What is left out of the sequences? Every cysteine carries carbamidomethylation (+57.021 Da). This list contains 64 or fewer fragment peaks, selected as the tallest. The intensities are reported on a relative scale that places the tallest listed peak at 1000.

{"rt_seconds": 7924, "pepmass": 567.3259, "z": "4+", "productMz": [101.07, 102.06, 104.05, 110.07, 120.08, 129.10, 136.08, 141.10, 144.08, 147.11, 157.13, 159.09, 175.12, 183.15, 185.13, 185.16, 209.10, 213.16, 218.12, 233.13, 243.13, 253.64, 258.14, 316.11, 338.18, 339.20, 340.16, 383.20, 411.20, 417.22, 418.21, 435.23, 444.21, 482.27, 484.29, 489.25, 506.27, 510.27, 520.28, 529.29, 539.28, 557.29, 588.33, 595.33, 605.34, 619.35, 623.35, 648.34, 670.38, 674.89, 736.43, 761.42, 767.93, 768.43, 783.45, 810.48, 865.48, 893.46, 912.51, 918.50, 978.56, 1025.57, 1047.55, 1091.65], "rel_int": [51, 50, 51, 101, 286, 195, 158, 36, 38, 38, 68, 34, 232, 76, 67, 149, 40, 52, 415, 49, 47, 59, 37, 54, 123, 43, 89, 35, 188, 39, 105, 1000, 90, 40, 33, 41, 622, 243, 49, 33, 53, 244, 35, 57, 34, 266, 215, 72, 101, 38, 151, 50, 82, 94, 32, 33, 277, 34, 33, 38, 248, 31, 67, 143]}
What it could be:
* TTHAVLLEIIKEEGLLAPYR (confidence 99%)
Chemical formula: C104H172N26O30
Calculated monoisotopic mass: 2265.2733 Da
Precursor mass error: +0.5 ppm
Bonds covered: 16 of 19
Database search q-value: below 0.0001
Source protein: Peroxisomal membrane protein PMP34 (Slc25a17, O70579)
Protein's organism: Mus musculus
Precursor neutral mass: 2265.274 Da
What each peak is:
y3	435.23
y4	506.27
y3(2+)	218.12
b8	865.48
y5	619.35
b9	978.56
b5	510.27
y1	175.12
b6	623.35
b4	411.20
immonium Y	136.08
b7	736.43
int(VL-CO)	185.16
b10	1091.65
y2	338.18
y3-NH3	418.21
immonium H	110.07
b14(2+) isotope	768.43
int(KEEG)	444.21
b3	340.16
b14(2+)	767.93
int(LA-CO)	157.13
y9	1047.55
int(LA)	185.13
y4(2+)	253.64
int(EEG)	316.11
int(VL)	213.16
immonium E	102.06
int(LE)	243.13
y4-NH3	489.25
a5	482.27
int(HA)	209.10
y3-H2O	417.22
y8	918.50
b12(2+)	674.89
int(KE)	258.14
y10(2+)	588.33
b6-H2O	605.34

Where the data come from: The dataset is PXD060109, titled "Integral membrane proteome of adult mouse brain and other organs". The sample originates from Mus musculus. Conditions of this sample: genotype: wild type; material: kidney; extract: integral membrane fraction (carbonate-extracted); time: adult. The enzyme used for digestion was trypsin.